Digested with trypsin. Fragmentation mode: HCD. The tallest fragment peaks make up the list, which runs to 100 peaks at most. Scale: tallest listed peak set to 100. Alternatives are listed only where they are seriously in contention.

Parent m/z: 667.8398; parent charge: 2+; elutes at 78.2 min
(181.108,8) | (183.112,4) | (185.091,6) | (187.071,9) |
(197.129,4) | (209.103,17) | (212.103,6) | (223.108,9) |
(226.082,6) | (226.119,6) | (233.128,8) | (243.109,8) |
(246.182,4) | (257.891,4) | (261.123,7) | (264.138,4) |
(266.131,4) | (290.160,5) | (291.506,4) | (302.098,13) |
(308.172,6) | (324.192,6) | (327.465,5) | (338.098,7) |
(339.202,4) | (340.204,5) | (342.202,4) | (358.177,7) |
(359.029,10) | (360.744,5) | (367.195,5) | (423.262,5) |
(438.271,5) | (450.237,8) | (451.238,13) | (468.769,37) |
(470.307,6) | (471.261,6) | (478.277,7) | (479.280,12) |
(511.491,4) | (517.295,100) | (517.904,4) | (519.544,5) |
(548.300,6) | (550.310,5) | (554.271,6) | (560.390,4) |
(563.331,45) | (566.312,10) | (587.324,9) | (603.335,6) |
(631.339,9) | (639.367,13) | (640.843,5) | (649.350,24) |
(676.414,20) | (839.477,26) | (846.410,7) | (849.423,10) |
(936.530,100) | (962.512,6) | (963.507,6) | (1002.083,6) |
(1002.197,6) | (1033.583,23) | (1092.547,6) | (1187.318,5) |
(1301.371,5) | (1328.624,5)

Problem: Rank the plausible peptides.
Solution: ADDPPYLPYKR
Estimated confidence: 99%

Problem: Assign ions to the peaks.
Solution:
- y4+, 563.331
- y5+, 676.414
- y6+, 839.477
- y7+, 936.530
- y7++, 468.769
- y8+, 1033.583
- y8++, 517.295
- b2+, 187.071
- b3+, 302.098
- int(PY-CO), 233.128
- int(PY), 261.123
- int(PPY), 358.177
- int(PPYL), 471.261

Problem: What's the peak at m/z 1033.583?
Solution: m/z 1033.583 corresponds to y8+, i.e. the last 8 residues (PPYLPYKR), charge 1+.

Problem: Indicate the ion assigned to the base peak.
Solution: The ion at m/z 936.530 is y7+, corresponding to the last 7 residues (PYLPYKR), charge 1+.